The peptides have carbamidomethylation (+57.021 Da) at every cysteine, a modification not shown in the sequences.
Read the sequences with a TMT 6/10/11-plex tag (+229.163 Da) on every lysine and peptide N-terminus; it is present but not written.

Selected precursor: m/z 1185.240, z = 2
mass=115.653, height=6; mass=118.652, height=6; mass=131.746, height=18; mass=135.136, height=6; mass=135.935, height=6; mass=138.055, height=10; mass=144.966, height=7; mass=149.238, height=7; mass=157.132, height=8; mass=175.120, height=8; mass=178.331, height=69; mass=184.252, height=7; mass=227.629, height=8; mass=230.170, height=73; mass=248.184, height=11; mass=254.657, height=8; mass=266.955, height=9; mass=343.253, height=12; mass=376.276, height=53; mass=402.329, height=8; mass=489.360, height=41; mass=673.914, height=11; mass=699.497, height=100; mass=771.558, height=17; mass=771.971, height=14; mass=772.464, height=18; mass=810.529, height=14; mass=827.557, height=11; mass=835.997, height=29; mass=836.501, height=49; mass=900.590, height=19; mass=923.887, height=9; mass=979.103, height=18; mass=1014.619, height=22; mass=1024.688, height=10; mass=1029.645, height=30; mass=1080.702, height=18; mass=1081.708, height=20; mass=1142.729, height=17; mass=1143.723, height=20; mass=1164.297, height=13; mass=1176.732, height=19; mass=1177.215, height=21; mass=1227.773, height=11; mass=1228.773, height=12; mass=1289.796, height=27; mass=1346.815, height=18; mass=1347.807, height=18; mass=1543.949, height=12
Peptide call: IAKEEIFGPVQPILK
Posterior probability: 99%
PTMs: only the fixed ones | Theoretical neutral mass: 2368.4702 Da | Explained intensity: 65% | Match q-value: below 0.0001 | Organism: Homo sapiens | Residues the ladder does not order: A2-K3, P9-V10, P12-I13
Labelled peaks: y4 (699.497) | whole tag (230.170) | y1 (376.276) | b11 2+ iso1 (836.501) | y2 (489.360) | b5 (1029.645) | b11 2+ (835.997) | b7 (1289.796) | y8 iso1 (1081.708) | b4 (900.590) | prec-NH3 2+ (1176.732) | b8 iso1 (1347.807) | b8 (1346.815) | y8 (1080.702) | b3 (771.558) | b6 (1142.729) | b10 2+ (771.971) | y5-NH3 (810.529) | y9 iso1 (1228.773) | b1 (343.253) | y5 (827.557) | b8 2+ (673.914) | y9 (1227.773)

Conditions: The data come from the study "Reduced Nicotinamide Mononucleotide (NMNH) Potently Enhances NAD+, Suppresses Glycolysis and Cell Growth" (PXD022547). Biological source: Homo sapiens. The sample: material: cultured cells. Proteins were subjected to digestion with trypsin. MS instrument: Orbitrap Fusion Lumos | fragmentation: HCD.